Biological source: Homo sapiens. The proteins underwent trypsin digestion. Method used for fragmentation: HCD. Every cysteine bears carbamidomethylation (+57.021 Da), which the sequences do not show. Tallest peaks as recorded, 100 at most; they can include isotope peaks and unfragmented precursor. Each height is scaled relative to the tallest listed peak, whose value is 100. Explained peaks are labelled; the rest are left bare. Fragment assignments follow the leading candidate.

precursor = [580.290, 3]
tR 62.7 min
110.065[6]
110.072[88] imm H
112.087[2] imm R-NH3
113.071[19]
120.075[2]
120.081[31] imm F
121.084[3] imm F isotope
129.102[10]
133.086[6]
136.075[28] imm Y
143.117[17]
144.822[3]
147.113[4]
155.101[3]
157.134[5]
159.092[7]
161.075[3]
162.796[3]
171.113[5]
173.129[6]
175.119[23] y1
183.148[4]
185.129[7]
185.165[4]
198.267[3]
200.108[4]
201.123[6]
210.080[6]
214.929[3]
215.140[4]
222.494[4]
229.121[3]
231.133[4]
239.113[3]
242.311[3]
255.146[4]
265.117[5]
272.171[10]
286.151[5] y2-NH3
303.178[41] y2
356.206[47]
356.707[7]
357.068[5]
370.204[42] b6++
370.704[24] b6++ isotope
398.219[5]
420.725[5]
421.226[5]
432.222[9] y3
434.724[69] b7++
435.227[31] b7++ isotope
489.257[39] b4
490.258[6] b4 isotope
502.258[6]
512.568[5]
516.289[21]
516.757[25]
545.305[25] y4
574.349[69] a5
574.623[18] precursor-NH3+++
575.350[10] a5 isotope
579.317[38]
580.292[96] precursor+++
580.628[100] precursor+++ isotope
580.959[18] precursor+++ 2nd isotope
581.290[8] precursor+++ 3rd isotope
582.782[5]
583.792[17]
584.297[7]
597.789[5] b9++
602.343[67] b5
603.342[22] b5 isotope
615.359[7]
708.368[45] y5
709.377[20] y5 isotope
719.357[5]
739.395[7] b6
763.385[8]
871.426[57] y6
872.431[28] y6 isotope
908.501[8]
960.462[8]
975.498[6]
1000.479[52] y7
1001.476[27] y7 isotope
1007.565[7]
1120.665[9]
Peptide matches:
* RFGQIHEYYLEQR 0.90
Formula: C79H115N23O22; Cleavages seen: 9 of 12; Protein: Testis-specific Y-encoded-like protein 6 (TSPYL6, Q8N831); Taxon: Homo sapiens